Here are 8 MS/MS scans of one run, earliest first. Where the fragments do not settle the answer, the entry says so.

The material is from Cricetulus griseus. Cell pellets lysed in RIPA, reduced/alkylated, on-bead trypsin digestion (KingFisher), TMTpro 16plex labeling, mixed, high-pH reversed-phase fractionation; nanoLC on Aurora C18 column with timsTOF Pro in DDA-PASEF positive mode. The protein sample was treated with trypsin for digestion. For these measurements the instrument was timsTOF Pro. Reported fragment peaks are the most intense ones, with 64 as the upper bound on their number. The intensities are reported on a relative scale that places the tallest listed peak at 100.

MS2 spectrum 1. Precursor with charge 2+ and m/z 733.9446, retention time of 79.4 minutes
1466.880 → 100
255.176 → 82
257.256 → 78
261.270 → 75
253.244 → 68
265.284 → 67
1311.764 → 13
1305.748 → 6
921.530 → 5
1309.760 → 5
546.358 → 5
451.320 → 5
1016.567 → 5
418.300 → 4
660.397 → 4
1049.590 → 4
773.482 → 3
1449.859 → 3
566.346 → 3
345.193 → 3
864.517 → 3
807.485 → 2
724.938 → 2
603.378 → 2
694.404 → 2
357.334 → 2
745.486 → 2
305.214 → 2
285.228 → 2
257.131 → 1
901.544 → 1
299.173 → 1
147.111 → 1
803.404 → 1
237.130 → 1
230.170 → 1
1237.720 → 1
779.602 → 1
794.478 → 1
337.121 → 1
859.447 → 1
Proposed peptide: [TMTpro]-LQGGLQDK[TMTpro] (confidence 90%)
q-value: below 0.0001 | Measured neutral mass: 1465.875 Da
Fragment matches: whole tag = 305.214; b1 = 418.300; y1 = 451.320; b2 = 546.358; y2 = 566.346; b3 = 603.378; b4 = 660.397; y3 = 694.404; parent-H2O^2 = 724.938; a5 = 745.486; b5 = 773.482; y4 = 807.485; y5 = 864.517; b6 = 901.544; y6 = 921.530; b7 = 1016.567; y7 = 1049.590; parent = 1466.880

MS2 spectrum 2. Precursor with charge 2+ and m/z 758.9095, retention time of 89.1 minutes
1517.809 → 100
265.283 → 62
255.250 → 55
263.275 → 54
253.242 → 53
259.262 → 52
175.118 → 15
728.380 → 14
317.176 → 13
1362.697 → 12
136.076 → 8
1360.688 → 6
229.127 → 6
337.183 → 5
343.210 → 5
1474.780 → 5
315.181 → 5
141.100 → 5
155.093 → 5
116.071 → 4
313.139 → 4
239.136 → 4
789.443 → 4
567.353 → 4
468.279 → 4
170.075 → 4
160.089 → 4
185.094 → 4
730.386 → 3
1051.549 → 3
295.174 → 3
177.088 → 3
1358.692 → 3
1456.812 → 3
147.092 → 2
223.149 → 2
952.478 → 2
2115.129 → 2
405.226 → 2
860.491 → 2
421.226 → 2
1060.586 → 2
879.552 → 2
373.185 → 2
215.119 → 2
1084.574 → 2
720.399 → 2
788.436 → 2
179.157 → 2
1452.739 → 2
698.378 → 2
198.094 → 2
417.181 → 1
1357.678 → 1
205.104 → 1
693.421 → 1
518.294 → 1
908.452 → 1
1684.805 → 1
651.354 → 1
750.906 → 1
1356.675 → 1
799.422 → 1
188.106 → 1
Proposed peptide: [TMTpro]-NGVVDAWAGPAR (confidence 90%)
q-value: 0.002 | Measured neutral mass: 1515.804 Da
Fragment matches: y1 = 175.118; y2-NH3 = 229.127; y3 = 343.210; y7 = 728.380; b5 = 789.443; b6 = 860.491

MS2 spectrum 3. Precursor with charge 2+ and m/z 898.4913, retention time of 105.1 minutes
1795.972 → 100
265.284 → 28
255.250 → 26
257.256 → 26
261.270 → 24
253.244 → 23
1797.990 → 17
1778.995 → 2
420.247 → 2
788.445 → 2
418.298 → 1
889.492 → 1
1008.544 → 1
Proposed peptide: [TMTpro]-ISGSLMDSSYK[TMTpro] (confidence 60%)
Measured neutral mass: 1794.968 Da
Fragment matches: b1 = 418.298; y4 = 788.445; parent-H2O^2 = 889.492; b7 = 1008.544; parent = 1795.972

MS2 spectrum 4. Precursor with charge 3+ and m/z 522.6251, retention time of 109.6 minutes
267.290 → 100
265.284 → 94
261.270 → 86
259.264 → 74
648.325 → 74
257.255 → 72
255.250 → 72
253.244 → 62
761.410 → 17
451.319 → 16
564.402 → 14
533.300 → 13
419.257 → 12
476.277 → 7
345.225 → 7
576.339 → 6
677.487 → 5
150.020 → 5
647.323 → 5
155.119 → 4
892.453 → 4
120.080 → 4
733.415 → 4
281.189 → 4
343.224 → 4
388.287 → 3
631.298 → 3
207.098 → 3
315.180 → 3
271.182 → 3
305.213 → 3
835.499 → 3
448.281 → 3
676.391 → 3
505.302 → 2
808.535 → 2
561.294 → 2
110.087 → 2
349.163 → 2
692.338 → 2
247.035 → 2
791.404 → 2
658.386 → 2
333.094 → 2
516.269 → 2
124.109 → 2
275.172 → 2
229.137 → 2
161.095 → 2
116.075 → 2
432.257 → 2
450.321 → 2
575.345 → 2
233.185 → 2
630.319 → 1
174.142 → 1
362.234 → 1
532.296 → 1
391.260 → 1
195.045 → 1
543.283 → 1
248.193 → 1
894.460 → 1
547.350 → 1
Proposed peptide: [TMTpro]-GNVTVVMESIGR (confidence 90%)
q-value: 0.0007 | Measured neutral mass: 1564.853 Da
Fragment matches: whole tag = 305.213; y3 = 345.225; b1 = 362.234; y4 = 432.257; a2 = 448.281; b2 = 476.277; y5-H2O = 543.283; a3 = 547.350; y5 = 561.294; b3 = 575.345; b4-H2O = 658.386; b4 = 676.391; y6 = 692.338; y7 = 791.404

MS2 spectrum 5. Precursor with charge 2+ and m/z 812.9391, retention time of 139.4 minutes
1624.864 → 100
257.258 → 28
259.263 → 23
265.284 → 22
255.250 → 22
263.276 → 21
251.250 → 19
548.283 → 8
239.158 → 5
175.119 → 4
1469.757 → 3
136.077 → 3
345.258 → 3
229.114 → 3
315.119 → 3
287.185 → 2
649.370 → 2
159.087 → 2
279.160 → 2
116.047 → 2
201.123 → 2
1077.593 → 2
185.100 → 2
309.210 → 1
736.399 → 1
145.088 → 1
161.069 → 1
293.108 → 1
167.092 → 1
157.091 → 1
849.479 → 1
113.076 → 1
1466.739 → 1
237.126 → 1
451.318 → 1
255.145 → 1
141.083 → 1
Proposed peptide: [TMTpro]-AC[Carbamidomethyl]LSILDEFPR (confidence 90%)
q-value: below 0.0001 | Measured neutral mass: 1623.864 Da
Fragment matches: y1 = 175.119; y2-NH3 = 255.145; y4 = 548.283; b3 = 649.370; b4 = 736.399; b5 = 849.479; b7 = 1077.593; parent = 1624.864

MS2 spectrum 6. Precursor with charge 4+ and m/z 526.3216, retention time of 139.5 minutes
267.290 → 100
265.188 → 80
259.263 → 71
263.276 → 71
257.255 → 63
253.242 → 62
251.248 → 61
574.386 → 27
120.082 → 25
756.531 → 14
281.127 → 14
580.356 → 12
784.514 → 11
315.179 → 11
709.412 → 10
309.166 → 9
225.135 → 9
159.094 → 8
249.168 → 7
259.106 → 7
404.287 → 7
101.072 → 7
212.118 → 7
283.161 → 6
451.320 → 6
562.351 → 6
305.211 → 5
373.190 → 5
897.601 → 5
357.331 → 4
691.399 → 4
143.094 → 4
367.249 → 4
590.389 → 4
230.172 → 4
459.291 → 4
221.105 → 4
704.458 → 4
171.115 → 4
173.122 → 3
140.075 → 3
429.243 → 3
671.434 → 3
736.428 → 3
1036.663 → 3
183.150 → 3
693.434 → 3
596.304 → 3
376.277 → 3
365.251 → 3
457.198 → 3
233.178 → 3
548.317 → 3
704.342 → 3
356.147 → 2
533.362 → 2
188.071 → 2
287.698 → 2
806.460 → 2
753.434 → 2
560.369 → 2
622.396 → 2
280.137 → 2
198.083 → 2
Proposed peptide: [TMTpro]-VLGPLIGTQIPEEK[TMTpro] (confidence 90%)
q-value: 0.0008 | Source protein: Glutathione S-transferase theta-2 (LOC100766034, G3HY07) | Organism: Cricetulus griseus | Measured neutral mass: 2101.257 Da
Fragment matches: imm. Q = 101.072; whole tag = 305.211; b1 = 404.287; y1 = 451.320; y2-H2O = 562.351; b3 = 574.386; y2 = 580.356; b4 = 671.434; y3-H2O = 691.399; y3 = 709.412; a5 = 756.531; b5 = 784.514; y4 = 806.460; b6 = 897.601

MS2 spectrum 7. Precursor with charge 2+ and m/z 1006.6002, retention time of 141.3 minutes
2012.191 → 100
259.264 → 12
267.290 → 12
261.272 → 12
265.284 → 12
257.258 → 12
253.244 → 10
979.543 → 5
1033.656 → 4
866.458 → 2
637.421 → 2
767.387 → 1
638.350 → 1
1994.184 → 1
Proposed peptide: [TMTpro]-FADEVIPVTVSVK[TMTpro] (confidence 90%)
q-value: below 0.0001 | Source protein: Acetyl-CoA acetyltransferase, mitochondrial (Acat1, G3I0C8) | Organism: Cricetulus griseus | Measured neutral mass: 2011.186 Da
Fragment matches: y3 = 637.421; b3 = 638.350; b4 = 767.387; b5 = 866.458; b6 = 979.543; y7 = 1033.656; parent = 2012.191

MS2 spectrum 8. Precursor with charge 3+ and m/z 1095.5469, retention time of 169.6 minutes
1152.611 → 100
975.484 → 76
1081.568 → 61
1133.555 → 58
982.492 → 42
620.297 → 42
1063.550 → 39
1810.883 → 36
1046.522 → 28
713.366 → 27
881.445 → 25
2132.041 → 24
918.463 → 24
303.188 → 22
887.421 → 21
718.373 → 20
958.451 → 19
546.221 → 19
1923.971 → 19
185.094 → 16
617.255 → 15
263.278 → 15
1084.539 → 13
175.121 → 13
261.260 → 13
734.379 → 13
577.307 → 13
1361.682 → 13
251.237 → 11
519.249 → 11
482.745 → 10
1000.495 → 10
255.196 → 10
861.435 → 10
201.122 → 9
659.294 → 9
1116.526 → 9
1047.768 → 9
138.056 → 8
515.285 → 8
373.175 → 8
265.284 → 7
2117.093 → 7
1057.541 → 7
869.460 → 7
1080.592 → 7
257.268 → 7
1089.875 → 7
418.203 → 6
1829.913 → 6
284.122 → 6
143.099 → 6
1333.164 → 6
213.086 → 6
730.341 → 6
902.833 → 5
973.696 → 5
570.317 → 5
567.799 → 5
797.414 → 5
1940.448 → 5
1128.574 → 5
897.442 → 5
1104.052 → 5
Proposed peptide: [TMTpro]-YMNPATVAPDAFDIIDLSAGGQLTTDQR (confidence 99%)
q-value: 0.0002 | Measured neutral mass: 3283.619 Da
Fragment matches: y1 = 175.121; internal-TV = 201.122; internal-PD = 213.086; internal-APD = 284.122; y3 = 418.203; y4 = 519.249; internal-PDAFD = 546.221; y5 = 620.297; b3 = 713.366; y7 = 861.435; b5 = 881.445; y8 = 918.463; y9-NH3 = 958.451; y9 = 975.484; b6 = 982.492; y10 = 1046.522; b7-H2O = 1063.550; b7 = 1081.568; parent-NH3^3 = 1089.875; y11-NH3 = 1116.526; y11 = 1133.555; b8 = 1152.611; y13 = 1361.682; b14 = 1810.883; b15 = 1923.971